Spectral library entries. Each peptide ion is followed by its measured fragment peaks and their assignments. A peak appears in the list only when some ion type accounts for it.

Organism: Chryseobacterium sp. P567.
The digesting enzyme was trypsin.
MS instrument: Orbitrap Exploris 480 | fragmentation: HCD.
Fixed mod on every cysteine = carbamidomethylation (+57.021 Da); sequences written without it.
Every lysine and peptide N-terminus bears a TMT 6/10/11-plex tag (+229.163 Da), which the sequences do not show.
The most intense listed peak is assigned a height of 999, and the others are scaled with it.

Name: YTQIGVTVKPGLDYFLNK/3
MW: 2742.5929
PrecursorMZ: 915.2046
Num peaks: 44
230.17 999 tag ion
365.24 102 a1
376.28 172 y1
383.19 42 int. PGLD
393.23 242 b1
490.32 193 y2
494.28 129 b2
594.34 56 a3
603.40 162 y3
622.34 315 b3
707.43 70 a4
724.95 631 b9++
735.42 201 b4
750.47 114 y4
792.44 146 b5
801.98 48 b11++
826.99 122 y10++
863.52 47 a6
876.53 41 y11++
891.51 161 b6
909.20 45 precursor-H2O+++
909.53 142 precursor-NH3+++
913.53 318 y5
927.05 73 y12++
927.55 95 y12++ isotope
992.56 125 b7
997.57 41 b14++
998.07 57 b14++ isotope
1005.09 129 y14++
1005.60 185 y14++ isotope
1028.56 98 y6
1061.64 60 y15++
1062.14 103 y15++ isotope
1071.11 57 b15++
1071.61 87 b15++ isotope
1073.62 52 b8-H2O
1091.63 86 b8
1176.19 71 y17++
1176.69 129 y17++ isotope
1198.67 53 y8
1278.70 46 y9-NH3
1295.73 728 y9
1448.89 56 b9
1652.98 40 y10
P(correct): 99%

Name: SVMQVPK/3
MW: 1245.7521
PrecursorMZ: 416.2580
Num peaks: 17
230.17 154 tag ion
237.17 314 y2++
260.11 10 int. MQ
289.21 21 a1
317.20 167 b1
376.28 312 y1
388.28 120 a2
398.26 25 b2-H2O
455.32 12 y2-H2O
473.33 999 y2
519.32 62 a3
547.31 542 b3
572.40 29 y3
647.37 138 a4
675.37 491 b4
746.44 13 a5
774.44 17 b5
P(correct): 98%

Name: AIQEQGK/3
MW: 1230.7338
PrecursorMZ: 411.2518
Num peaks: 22
188.64 15 y1++
217.15 40 y2++
230.17 359 tag ion
240.10 101 int. QE-H2O
258.11 21 int. QE
272.67 35 y3-NH3++
273.21 137 a1
301.21 631 b1
376.28 291 y1
386.30 205 a2
414.29 898 b2
433.30 999 y2
514.36 83 a3
542.35 515 b3
544.33 341 y3-NH3
561.36 190 y3
643.40 75 a4
653.38 25 b4-H2O
654.37 44 b4-NH3
671.39 162 b4
673.37 27 y4-NH3
690.40 62 y4
P(correct): 99%